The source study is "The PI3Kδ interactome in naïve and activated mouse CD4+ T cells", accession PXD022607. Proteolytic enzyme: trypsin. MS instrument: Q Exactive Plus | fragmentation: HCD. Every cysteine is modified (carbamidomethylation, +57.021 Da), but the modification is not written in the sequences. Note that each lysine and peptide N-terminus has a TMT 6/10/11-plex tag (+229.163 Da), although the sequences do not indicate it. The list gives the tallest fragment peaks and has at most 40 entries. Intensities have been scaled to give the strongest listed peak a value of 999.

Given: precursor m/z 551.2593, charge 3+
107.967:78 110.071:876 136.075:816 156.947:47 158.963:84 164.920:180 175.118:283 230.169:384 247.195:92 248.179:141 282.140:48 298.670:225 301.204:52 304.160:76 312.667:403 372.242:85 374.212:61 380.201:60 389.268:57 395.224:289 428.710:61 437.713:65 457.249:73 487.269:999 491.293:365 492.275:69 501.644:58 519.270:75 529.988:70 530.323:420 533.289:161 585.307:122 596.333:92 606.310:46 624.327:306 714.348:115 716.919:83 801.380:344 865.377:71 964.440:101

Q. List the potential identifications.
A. AADHYSEQM(ox)AQR - firm

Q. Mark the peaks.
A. 175.118 y1, 374.212 y3, 865.377 y7, 301.204 b1, 372.242 b2, 487.269 b3, 624.327 b4, 312.667 b4^2, 437.713 b6^2, 457.249 y4-CH4SO, 585.307 y5-CH4SO, 714.348 y6-CH4SO, 801.380 y7-CH4SO, 964.440 y8-CH4SO, 606.310 b4-H2O, 428.710 b6-H2O^2, 596.333 a4, 110.071 H immonium, 136.075 Y immonium, 230.169 cleaved tag